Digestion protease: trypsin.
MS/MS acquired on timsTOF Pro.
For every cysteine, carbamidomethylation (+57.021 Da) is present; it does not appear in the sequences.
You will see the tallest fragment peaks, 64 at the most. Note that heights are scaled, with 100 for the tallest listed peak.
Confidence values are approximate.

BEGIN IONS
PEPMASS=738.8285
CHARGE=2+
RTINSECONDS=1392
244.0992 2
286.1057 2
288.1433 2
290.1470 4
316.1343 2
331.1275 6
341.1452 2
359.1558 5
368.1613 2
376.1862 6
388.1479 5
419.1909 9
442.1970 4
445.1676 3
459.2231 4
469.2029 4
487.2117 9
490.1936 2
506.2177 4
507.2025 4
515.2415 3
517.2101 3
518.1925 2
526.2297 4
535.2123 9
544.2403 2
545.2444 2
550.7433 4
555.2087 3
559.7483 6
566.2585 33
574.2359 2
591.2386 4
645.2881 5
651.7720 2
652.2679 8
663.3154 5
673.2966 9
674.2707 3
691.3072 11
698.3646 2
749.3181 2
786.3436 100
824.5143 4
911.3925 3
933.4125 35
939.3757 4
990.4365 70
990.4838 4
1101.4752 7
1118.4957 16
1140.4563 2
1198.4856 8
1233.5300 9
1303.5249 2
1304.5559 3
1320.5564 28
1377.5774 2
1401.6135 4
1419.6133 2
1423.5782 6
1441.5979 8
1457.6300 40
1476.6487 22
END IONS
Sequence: GVSDQGFGYFEDR
Est. probability: 99%
Other possibilities: none close
Elemental formula: C65H89N17O23; Monoisotopic mass: 1475.6317 Da; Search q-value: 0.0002; Measured neutral mass: 1475.642 Da; Residues the ladder does not order: G8-Y9, D12-R13
Peaks accounted for:
m/z 290.1470: y2
m/z 331.1275: internal-SDQ
m/z 341.1452: b4-H2O
m/z 359.1558: b4
m/z 368.1613: internal-FGY
m/z 388.1479: internal-SDQG
m/z 419.1909: y3
m/z 459.2231: a5
m/z 469.2029: b5-H2O
m/z 487.2117: b5
m/z 526.2297: b6-H2O
m/z 544.2403: b6
m/z 550.7433: y9-H2O++
m/z 555.2087: internal-YFED
m/z 559.7483: y9++
m/z 566.2585: y4
m/z 651.7720: y11-H2O++
m/z 652.2679: y11-NH3++
m/z 663.3154: a7
m/z 673.2966: b7-H2O
m/z 691.3072: b7
m/z 786.3436: y6
m/z 911.3925: b9
m/z 933.4125: y7
m/z 990.4365: y8
m/z 1101.4752: y9-NH3
m/z 1118.4957: y9
m/z 1233.5300: y10
m/z 1303.5249: y11-NH3
m/z 1320.5564: y11
m/z 1401.6135: y12-H2O
m/z 1419.6133: y12
m/z 1476.6487: p